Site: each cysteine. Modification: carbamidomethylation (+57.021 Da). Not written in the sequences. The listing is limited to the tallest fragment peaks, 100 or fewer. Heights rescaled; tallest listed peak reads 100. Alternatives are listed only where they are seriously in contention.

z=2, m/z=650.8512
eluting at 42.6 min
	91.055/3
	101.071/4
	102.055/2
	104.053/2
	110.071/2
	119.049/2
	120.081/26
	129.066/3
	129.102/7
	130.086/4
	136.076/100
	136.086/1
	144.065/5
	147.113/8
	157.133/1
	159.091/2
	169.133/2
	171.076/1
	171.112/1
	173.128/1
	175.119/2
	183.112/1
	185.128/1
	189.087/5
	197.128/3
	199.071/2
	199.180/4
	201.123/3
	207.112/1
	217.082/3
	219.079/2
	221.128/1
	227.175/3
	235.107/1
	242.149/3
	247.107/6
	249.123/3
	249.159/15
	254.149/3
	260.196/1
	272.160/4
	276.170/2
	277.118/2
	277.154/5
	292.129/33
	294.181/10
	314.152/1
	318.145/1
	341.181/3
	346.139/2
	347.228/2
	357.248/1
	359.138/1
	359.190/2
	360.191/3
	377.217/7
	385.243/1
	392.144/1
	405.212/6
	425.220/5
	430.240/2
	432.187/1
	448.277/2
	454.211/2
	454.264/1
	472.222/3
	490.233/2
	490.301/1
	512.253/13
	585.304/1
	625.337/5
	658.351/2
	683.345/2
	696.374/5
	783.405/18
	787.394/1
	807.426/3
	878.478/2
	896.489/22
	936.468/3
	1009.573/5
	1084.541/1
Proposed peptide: GAYILSAISMFK (99%)
PTMs: none
Formula: C61H97N13O16S
Explained intensity: 75%
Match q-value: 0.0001
Protein match: Stage 0 sporulation protein A homolog (Cthe_0725, A3DDD1)
Fragment assignments: 136.08 is Imm-Y | 292.13 is b3 | 120.08 is Imm-F | 896.49 is y8 | 783.41 is y7 | 512.25 is y4 | 294.18 is y2 | 147.11 is y1 | 377.22 is a4 | 129.10 is y1-H2O | 405.21 is b4 | 425.22 is y3 | 277.15 is y2-NH3 | 1009.57 is y9 | 696.37 is y6 | 625.34 is y5 | 199.18 is int IL-CO | 130.09 is y1-NH3 | 272.16 is int LSA | 101.07 is a2 | 129.07 is b2 | 254.15 is int LSA-H2O | 201.12 is int LS | 227.18 is int IL | 219.08 is int SM | 104.05 is Imm-M | 359.19 is int SAIS | 658.35 is b7-H2O | 276.17 is y2-H2O | 878.48 is y8-H2O | 385.24 is int ILSA | 207.11 is int AY-CO | 173.13 is int LS-CO | 235.11 is int AY | 157.13 is int AI-CO | 183.11 is int LS-H2O | 185.13 is int AI
Probably co-isolated: DTFEDMLTSIK, 2+, precursor 650.31. Ions: 217.08 is b2 | 260.20 is y2 | 347.23 is y3 | 448.28 is y4 | 807.43 is y7 | 936.47 is y8

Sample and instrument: Recorded for this sample: organism: SEM1b microbial consortium (Ruminiclostridium thermocellum, Coprothermobacter proteolyticus, Methanothermobacter thermautotrophicus and others); material: cells from culture; medium: spruce cellulose medium; time: 18 h. The proteins underwent trypsin digestion. Run on Q Exactive, fragmented with HCD.